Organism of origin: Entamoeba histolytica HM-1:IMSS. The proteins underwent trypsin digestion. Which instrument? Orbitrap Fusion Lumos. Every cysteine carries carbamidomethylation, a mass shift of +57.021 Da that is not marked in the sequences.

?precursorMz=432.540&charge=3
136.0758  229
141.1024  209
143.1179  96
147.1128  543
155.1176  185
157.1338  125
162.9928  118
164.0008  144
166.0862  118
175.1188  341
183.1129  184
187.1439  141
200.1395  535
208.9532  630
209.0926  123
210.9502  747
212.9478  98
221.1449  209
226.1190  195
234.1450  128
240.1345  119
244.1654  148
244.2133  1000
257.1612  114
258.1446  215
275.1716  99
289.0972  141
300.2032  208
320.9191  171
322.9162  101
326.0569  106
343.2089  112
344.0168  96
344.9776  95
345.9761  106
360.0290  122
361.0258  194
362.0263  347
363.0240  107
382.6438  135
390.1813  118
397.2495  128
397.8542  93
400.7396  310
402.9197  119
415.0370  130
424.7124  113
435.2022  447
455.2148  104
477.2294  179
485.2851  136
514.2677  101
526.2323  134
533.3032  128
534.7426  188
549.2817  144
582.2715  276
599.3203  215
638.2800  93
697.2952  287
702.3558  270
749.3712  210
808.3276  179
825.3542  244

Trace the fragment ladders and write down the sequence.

The precursor sits at m/z 432.540 with charge 3+, so the neutral mass is 1294.598 Da.

With water plus a proton (19.018) as the starting point, the y ladder from the C-terminus reads:
y1 147.1128: +128.0950 = K
y2 275.1716: +128.0588 = Q
y3 435.2022: +160.0306 = C(+57.02)
y4 582.2715: +147.0693 = F
y5 697.2952: +115.0237 = D
y6 825.3542: +128.0590 = Q
Last y -> MH+ (whole peptide): 470.25 = an unread stretch

Partial sequence: <470.25>QDFCQK.

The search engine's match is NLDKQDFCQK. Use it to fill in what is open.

- NLDK: calculated 470.249, observed 470.25
The whole peptide comes to 1294.598 Da, against 1294.598 measured.

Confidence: 99%
Ion assignments:
147.11 → y1
200.14 → a2
257.16 → y2-H2O
258.14 → y2-NH3
275.17 → y2
435.20 → y3
477.23 → y7²⁺
526.23 → y8-NH3²⁺
534.74 → y8²⁺
582.27 → y4
599.32 → b5
697.30 → y5
808.33 → y6-NH3
825.35 → y6